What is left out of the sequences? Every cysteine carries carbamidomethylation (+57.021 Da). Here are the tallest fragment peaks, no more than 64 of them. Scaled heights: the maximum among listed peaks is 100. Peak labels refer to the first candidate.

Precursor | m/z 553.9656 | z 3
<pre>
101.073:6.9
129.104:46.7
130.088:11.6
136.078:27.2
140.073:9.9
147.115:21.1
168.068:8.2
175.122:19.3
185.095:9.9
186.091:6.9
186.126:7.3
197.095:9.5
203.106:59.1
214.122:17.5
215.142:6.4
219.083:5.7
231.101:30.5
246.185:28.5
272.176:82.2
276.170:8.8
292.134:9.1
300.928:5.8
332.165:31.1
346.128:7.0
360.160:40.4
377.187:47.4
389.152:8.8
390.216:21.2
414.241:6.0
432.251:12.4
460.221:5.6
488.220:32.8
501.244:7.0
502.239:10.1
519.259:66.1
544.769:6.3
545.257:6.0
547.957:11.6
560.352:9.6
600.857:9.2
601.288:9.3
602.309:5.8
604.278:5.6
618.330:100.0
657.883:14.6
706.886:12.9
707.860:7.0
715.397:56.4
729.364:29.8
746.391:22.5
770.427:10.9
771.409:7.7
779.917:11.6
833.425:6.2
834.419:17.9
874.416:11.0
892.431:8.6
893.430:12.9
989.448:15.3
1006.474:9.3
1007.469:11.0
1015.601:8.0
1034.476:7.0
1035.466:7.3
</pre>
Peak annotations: 147.115 y1, 246.185 y2, 432.251 y4, 560.352 y5, 1015.601 y9, 600.857 y11^2, 657.883 y12^2, 715.397 y13^2, 779.917 y14^2, 231.101 b2, 346.128 b3, 707.860 b13^2, 129.104 y1-H2O, 130.088 y1-NH3, 414.241 y4-H2O, 706.886 y13-NH3^2, 771.409 y14-NH3^2, 203.106 a2, 547.957 parent-H2O^3, 101.073 imm(Q)
Match: TEDNGKLDQVKGEVK
How sure: very strong, 99%
Molecular formula: C69H118N20O27; Mass error: +16.5 ppm; Bond coverage: 9 of 14; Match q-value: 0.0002; From protein: CsbD family protein (CKN69_06385, A0A2R8A3H7); Residues: 2-16; Protein's organism: Carnobacterium divergens

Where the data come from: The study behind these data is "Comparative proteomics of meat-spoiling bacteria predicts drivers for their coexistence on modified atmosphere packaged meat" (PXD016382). The sample: material: bacterial cells; medium: meat simulation medium; time: exponential growth phase. Protein digestion was performed with trypsin. MS/MS on Q Exactive HF-X, fragmentation by HCD.